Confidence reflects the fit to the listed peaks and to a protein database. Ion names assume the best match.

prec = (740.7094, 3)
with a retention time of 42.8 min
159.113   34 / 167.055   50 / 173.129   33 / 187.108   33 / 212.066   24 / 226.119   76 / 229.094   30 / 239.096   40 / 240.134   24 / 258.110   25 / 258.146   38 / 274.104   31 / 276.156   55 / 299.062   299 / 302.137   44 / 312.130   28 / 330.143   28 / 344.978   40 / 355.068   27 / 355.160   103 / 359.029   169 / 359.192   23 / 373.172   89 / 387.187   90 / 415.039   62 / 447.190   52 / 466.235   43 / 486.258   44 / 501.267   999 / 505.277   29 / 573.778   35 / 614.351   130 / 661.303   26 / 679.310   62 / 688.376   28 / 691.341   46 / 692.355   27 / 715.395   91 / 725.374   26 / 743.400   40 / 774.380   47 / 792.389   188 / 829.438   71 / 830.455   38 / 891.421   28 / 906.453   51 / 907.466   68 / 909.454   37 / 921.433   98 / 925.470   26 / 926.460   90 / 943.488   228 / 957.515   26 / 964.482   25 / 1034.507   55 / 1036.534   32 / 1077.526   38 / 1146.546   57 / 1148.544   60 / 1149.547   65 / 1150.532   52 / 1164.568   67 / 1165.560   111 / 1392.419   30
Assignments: y2 = 276.156, y4 = 501.267, y6 = 715.395, y7 = 829.438, y8 = 943.488, b2 = 187.108, b3 = 302.137, b4 = 373.172, b5 = 486.258, b6 = 614.351, b7 = 743.400, b8 = 906.453, b10 = 1077.526, b11 = 1164.568, y2-H2O = 258.146, y3-NH3 = 387.187, y8-H2O = 925.470, y8-NH3 = 926.460, b4-H2O = 355.160, b7-H2O = 725.374, b11-H2O = 1146.546, b11-H2O 2+ = 573.778, b18-NH3 2+ = 964.482, a2 = 159.113, internal PQ = 226.119, internal NN = 229.094, internal QE = 258.110, internal SDA = 274.104, internal NNT-H2O = 312.130, internal NNT = 330.143
Proposed sequence: VSDAIKEYGNSINNTIPQEK, secure
Mods: none
Molecular formula: C95H154N26O35
Calculated monoisotopic mass: 2219.1070 Da
Precursor mass error: -0.3 ppm
Explained intensity: 57%
Bond coverage: 14 of 19
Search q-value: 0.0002
Source protein: Large ribosomal subunit protein uL3m (CAALFM_CR00490WA, A0A1D8PRP6)
Precursor neutral mass: 2219.106 Da
Order not fixed by the main ion series: V1-S2, G9-N10, T15-I16, P17-Q18, E19-K20

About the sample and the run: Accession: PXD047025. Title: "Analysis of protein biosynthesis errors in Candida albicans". The biological source of the sample is Candida albicans. Sample details: strain: T0; genotype: wild type; material: cells; medium: YPD; time: exponential phase (OD 1.0-1.5). The peptides result from digestion with trypsin. Source instrument: Q Exactive.